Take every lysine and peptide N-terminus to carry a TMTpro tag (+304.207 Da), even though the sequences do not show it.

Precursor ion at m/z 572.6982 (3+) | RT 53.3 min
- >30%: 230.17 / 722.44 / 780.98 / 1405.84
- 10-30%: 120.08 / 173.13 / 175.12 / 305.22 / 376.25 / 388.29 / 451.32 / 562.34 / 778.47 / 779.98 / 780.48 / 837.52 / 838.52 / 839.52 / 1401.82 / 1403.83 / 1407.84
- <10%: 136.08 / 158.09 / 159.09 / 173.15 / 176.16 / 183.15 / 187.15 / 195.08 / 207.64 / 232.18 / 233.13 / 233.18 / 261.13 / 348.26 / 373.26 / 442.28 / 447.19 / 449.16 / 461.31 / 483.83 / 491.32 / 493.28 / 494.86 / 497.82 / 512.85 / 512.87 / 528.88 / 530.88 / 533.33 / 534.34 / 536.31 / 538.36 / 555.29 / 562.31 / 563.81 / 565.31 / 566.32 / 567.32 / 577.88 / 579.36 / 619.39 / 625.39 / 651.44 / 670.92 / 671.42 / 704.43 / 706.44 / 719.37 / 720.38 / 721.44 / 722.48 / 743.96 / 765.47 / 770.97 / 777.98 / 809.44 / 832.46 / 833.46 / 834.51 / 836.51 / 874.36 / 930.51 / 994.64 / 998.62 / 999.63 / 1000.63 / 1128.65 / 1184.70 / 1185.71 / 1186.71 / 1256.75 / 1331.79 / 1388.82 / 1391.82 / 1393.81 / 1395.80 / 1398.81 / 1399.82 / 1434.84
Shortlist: {"AWKPSSK": "firm"}
Modifications: only the fixed ones
Elemental formula: C61[13C]21H133N13[15N]6O19
Theoretical neutral mass: 1715.0552 Da
Error: +10.2 ppm
Intensity explained: 29%
Bond coverage: 6 of 6
Species: Mus musculus
Neutral mass: 1715.073 Da
Residues whose order the peaks leave open: none
Fragment ions:
159.09 immonium W
305.22 tag ion
348.26 a1
376.25 b1
451.32 y1
497.82 b3++
534.34 a2
538.36 y2
562.34 b2
577.88 y5++
625.39 y3
670.92 y6++
671.42 y6++ 13C
704.43 y4-H2O
722.44 y4
994.64 b3

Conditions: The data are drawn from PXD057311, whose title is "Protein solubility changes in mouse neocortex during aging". Material from Mus musculus was analysed. Digestion protease: trypsin. Tandem mass spectra were obtained on Orbitrap Exploris 480 by means of HCD fragmentation.